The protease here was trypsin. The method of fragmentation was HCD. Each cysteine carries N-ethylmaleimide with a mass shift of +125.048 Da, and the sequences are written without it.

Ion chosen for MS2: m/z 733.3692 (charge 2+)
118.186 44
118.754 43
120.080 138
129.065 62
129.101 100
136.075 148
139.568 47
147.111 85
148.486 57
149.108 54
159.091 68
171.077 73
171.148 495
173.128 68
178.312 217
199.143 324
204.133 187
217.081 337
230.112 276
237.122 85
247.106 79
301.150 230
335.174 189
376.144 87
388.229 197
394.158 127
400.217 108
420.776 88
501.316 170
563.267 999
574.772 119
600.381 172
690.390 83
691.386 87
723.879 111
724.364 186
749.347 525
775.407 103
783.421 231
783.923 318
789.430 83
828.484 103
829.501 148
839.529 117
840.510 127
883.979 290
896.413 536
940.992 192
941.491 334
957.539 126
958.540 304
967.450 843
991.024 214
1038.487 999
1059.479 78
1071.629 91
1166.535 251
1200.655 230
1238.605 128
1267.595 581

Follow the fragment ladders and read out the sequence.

Precursor m/z 733.3692 at 2+ works out to 1464.724 Da neutral mass.

y ladder from the C-terminus, baseline water + proton = 19.018:
y1 147.111: +128.093 = K
y2 204.133: +57.022 = G
y3 335.174: +131.041 = M
y5 563.267: +228.093 = maybe D + L/I, or E + V, or M + P, or N + N; order not shown
y6 749.347: +186.080 = W
y7 896.413: +147.066 = F
y8 967.450: +71.037 = A
y9 1038.487: +71.037 = A
y10 1166.535: +128.048 = Q
y11 1267.595: +101.060 = T
Subtract the last y ion from the whole peptide (MH+): 198.14 = a gap consistent with V + V

Sequence with mass gaps: [198.14]TQAAFW[228.093]MGK.

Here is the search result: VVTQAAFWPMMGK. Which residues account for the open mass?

198.14 Da is VV, whose residues add up to 198.137.
228.093 Da is PM, whose residues add up to 228.093.
Total: 1464.726 Da calculated, 1464.724 Da from the precursor.

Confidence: 99%
Fragment matches: 120.080 Imm-F; 129.101 y1-H2O+; 147.111 y1+; 159.091 Imm-W; 171.148 a2+; 199.143 b2+; 204.133 y2+; 230.112 TQ internal; 301.150 TQA internal; 335.174 y3+; 400.217 VTQA internal; 563.267 y5+; 724.364 precursor-H2O++; 749.347 y6+; 896.413 y7+; 967.450 y8+; 1038.487 y9+; 1166.535 y10+; 1267.595 y11+
Looks chimeric with: YTEIEDIVIGGRV [z=2] - 388.229 y4+; 394.158 b3+; 501.316 y5+; 600.381 y6+; 957.539 y9+